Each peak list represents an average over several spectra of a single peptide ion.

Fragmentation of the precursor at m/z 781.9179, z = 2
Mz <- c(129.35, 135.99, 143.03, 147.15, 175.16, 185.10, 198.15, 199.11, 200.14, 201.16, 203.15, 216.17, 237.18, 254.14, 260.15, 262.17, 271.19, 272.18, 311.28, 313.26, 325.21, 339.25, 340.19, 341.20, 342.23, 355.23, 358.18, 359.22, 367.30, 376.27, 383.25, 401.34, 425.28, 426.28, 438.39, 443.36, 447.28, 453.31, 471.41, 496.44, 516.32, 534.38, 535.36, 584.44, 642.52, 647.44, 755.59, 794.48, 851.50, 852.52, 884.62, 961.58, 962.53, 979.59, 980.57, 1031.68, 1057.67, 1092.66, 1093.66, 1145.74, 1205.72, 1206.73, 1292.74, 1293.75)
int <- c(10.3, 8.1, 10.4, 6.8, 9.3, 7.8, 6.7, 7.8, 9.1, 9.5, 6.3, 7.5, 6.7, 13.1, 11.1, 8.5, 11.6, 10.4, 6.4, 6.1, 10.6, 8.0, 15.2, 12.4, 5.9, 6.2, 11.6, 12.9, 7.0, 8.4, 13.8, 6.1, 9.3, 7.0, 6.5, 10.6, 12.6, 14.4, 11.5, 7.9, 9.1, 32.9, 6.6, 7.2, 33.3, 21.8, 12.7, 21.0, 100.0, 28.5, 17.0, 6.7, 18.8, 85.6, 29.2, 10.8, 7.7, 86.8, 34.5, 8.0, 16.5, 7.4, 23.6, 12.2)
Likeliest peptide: AAQSLLQGFISANSR
Estimated probability: 99%
Other candidates: none found
Calculated monoisotopic mass: 1561.8213 Da; Matched intensity: 69%; Residues whose order the peaks leave open: none
Ions assigned:
mz,ion
143.03,b2
175.16,y1
254.14,b3-NH3
262.17,y2
271.19,b3
340.19,b4-H2O
358.18,b4
359.22,y3-NH3
376.27,y3
443.36,a5
447.28,y4
453.31,b5-H2O
471.41,b5
516.32,y5-H2O
534.38,y5
535.36,y5 13C
584.44,b6
647.44,y6
794.48,y7
851.50,y8
852.52,y8 13C
961.58,y9-H2O
962.53,y9-NH3
979.59,y9
980.57,y9 13C
1092.66,y10
1093.66,y10 13C
1205.72,y11
1206.73,y11 13C
1292.74,y12
1293.75,y12 13C

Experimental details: Sample from Zea mays. Fragmentation method: HCD. Fragment m/z values are accurate only to about 0.5.